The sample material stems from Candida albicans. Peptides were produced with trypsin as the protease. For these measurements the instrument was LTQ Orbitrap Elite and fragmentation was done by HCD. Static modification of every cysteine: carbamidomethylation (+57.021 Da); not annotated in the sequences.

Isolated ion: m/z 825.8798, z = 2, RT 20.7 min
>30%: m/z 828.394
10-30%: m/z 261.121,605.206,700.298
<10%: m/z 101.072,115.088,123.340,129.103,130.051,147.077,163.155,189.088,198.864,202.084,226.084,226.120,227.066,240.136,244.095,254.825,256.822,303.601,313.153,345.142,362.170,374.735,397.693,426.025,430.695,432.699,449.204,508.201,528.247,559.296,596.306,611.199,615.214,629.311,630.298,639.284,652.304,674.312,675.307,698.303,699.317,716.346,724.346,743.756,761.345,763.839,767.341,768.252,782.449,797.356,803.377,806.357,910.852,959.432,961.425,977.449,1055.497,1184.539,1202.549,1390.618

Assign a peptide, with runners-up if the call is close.
KEIEESSSSPQSTNQ (0.99)

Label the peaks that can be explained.
mz,ion
261.121,y2
147.077,y1
977.449,b9
959.432,b9-H2O
674.312,y6
803.377,b7
244.095,y2-NH3
1202.549,b11
130.051,y1-NH3
313.153,internal SPQ
716.346,b6
761.345,y7
629.311,b5
528.247,internal PQSTN
449.204,y4
240.136,b2-H2O
345.142,y3-NH3
1184.539,b11-H2O
362.170,y3
1390.618,b13
699.317,b6-NH3
101.072,imm Q

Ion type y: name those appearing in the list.
y1, y2, y3, y4, y6 and y7.